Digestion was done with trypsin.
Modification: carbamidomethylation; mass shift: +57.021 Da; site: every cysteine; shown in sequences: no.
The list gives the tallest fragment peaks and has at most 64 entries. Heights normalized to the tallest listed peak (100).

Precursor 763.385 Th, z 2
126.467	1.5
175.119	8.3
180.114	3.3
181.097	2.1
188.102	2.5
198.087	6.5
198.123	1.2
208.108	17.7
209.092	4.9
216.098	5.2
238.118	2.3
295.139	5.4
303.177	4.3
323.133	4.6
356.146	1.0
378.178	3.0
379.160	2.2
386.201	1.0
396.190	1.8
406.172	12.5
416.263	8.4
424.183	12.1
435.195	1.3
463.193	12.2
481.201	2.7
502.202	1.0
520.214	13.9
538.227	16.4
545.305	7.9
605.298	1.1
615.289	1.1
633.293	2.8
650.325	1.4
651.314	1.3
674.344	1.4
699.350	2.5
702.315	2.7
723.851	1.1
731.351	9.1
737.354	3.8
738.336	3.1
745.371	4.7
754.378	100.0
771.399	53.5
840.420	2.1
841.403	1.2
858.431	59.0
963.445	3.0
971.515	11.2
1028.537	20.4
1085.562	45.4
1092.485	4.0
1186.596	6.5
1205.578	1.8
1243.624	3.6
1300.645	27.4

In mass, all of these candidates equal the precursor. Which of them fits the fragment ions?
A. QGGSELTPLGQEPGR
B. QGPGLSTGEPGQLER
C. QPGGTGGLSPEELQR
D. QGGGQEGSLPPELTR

C fits best. How many b and y ions match? 2 for A, 5 for B, 14 for C and 2 for D.

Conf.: firm, 99%
Assigned peaks:
y1 175.119
internal GGT-H2O 198.087
a2 198.123
b2-H2O 208.108
b2-NH3 209.092
internal GGT 216.098
y2 303.177
b4-NH3 323.133
internal PEE 356.146
y3 416.263
b5-NH3 424.183
b6-NH3 481.201
b7-NH3 538.227
y4 545.305
b8-H2O 650.325
b8-NH3 651.314
y5 674.344
y14 2+ 699.350
b9-H2O 737.354
b9-NH3 738.336
p-H2O 2+ 754.378
y6 771.399
y7-H2O 840.420
y7-NH3 841.403
y7 858.431
b11-H2O 963.445
y8 971.515
y9 1028.537
y10 1085.562
b12-H2O 1092.485
y11 1186.596
b13-H2O 1205.578
y12 1243.624
y13 1300.645